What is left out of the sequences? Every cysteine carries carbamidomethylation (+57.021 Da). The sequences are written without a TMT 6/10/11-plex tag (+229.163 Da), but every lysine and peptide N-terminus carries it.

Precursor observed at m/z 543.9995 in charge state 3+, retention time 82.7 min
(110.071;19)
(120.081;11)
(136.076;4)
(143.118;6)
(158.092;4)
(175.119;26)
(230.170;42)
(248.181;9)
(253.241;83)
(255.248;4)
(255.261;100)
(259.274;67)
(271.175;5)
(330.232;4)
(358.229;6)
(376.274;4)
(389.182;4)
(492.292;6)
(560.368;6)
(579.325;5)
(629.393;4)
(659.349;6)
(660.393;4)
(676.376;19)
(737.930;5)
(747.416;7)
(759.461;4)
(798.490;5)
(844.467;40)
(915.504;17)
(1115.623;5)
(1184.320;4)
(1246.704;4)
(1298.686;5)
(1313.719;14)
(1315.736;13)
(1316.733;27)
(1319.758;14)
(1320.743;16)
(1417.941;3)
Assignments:
175.119,y_1+
492.292,y_4+
579.325,y_5+
676.376,y_6+
747.416,y_7+
844.467,y_8+
915.504,y_9+
358.229,b_1+
158.092,y_1-NH3+
271.175,y_2-NH3+
659.349,y_6-NH3+
330.232,a_1+
389.182,internal PSFG
120.081,imm. F
230.170,cleaved tag
What it could be: {"QKAPAPSFGIR": "very high, 99%"}
Elemental formula: C69[13C]8H126N18[15N]2O18
Intensity explained: 32%
Protein match: Outer dense fiber protein 3 (MGAL_10B080979, A0A8B6DJ12)
Species: Mytilus galloprovincialis
Measured neutral mass: 1628.977 Da
Residues the ladder does not order: F8-I10

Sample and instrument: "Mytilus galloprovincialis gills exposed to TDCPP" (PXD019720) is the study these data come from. The sample derives from Mytilus galloprovincialis. Sample conditions: run type: fraction series; material: gills; mixed conditions: control, solvent control (acetone) and TDCPP 10 µg/L at 7 and 28 days; extract: high pH reversed-phase peptide fraction; fraction: fraction 8. Protease used: trypsin. For these measurements the instrument was LTQ Orbitrap Elite.